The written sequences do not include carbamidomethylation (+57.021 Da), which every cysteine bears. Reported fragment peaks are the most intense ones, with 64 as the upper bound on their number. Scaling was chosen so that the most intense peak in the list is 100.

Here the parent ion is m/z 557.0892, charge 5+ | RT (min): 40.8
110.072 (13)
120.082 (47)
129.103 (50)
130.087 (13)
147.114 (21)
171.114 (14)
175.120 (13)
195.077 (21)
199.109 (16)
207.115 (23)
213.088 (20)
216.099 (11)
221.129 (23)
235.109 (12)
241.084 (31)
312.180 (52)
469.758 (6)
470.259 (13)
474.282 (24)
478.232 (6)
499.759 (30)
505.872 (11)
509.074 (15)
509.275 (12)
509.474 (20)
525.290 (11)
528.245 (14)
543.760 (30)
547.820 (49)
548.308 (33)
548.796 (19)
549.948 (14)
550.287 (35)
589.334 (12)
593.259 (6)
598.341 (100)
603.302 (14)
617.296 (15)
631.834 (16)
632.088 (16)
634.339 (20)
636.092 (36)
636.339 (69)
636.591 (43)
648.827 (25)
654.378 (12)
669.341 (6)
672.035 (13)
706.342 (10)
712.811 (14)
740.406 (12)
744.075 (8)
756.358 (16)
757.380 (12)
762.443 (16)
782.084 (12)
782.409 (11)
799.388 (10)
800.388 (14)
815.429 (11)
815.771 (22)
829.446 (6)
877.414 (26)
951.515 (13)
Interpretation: [Gln->pyro-Glu]-QEPTNSQIDKSDFITFGKKEETKK
Certainty: fairly high
Modified residues: cyclisation to pyroglutamate on the N-terminus; Chemical formula: C122H193N31O43; Calculated mass: 2780.3869 Da; Bonds covered: 10 of 23; Precursor neutral mass: 2780.410 Da
Peaks accounted for: 120.08 [immonium F], 129.10 [y(1)-18], 130.09 [y(1)-17], 147.11 [y(1)], 213.09 [a(2)], 241.08 [b(2)], 474.28 [y(8)^2], 478.23 [int KSDF], 509.07 [y(22)^5], 509.28 [int FITF], 528.25 [int PTNSQ], 547.82 [y(9)^2], 589.33 [y(10)-18^2], 598.34 [y(10)^2], 634.34 [y(5)], 672.04 [y(17)^3], 762.44 [y(6)], 815.43 [y(21)^3], 815.77 [y(21)^3 13C], 829.45 [y(14)^2]

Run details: Material from Homo sapiens was analysed. Protease for the digest: trypsin. Note that fragmentation was by HCD.